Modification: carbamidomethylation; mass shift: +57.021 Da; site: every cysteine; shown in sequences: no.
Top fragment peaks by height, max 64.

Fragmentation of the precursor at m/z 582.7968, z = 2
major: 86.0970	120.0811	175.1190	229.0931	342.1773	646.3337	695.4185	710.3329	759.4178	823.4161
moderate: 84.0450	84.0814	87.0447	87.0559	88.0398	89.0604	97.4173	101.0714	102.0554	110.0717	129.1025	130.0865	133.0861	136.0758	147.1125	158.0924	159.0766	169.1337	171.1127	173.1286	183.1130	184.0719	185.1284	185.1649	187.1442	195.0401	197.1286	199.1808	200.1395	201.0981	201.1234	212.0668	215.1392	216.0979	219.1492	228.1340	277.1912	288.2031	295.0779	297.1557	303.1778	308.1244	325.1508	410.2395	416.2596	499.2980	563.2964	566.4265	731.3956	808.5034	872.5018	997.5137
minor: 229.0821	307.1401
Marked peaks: 84.0450 is immonium Q-NH3; 86.0970 is immonium L/I; 87.0559 is a1; 101.0714 is immonium Q; 158.0924 is y1-NH3; 175.1190 is y1; 200.1395 is internal NL-CO; 201.0981 is a2; 212.0668 is b2-NH3; 228.1340 is internal NL; 229.0931 is b2; 295.0779 is internal M[Oxidation]M[Oxidation]; 303.1778 is y2; 325.1508 is b3-NH3; 342.1773 is b3; 416.2596 is y3; 499.2980 is y4-CH4SO; 563.2964 is y4; 646.3337 is y5-CH4SO; 710.3329 is y5; 759.4178 is y6-CH4SO; 823.4161 is y6; 872.5018 is y7-CH4SO
Possible identities:
1) NNLIM[Oxidation]M[Oxidation]LQR [firm]
Modified residues: oxidation on M5 and oxidation on M6; Molecular formula: C47H85N15O15S2; Calculated mass: 1163.5791 Da; Precursor mass error: -0.0 ppm; Intensity explained: 61%; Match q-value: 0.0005; Measured neutral mass: 1163.579 Da

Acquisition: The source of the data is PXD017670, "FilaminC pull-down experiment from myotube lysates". The study covers Homo sapiens and Mus musculus. Digested with trypsin. Tandem mass spectra were obtained on Q Exactive. Fragment m/z values are singly charged equivalents where a charge could be assigned, and as recorded otherwise.